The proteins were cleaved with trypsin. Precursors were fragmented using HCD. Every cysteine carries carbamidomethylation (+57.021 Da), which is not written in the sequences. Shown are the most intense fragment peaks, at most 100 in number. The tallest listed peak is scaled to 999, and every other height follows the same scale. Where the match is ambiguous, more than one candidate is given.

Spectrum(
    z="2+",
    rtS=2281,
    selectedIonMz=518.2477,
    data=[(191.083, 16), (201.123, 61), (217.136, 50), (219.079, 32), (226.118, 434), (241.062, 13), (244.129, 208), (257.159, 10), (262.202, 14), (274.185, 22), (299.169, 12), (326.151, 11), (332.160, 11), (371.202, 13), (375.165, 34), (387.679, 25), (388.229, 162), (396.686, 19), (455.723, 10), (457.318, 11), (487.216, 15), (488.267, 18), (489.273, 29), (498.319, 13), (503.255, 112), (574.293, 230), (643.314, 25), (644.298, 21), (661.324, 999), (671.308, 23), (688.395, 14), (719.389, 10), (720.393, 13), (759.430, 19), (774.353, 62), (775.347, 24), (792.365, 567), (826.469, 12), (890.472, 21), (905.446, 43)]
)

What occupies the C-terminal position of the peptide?
R, that is, arginine.

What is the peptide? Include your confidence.
[Carbamyl]-SLMSADNVR - 99%

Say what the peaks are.
191.08 = MS-CO internal, 219.08 = MS internal, 226.12 = b2-H2O, 244.13 = b2, 257.16 = y2-NH3, 274.19 = y2, 332.16 = LMS internal, 371.20 = y3-NH3, 375.17 = b3, 387.68 = y7-H2O^2, 388.23 = y3, 396.69 = y7^2, 503.26 = y4, 574.29 = y5, 643.31 = y6-H2O, 644.30 = y6-NH3, 661.32 = y6, 774.35 = y7-H2O, 792.37 = y7, 905.45 = y8

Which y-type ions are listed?
y2, y3, y4, y5, y6, y7 and y8.

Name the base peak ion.
m/z 661.324 corresponds to y6, i.e. the last 6 residues (SADNVR), charge 1+.

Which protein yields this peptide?
ATP-dependent RNA helicase DHX15 (DHX15, O43143), residues 653 to 661.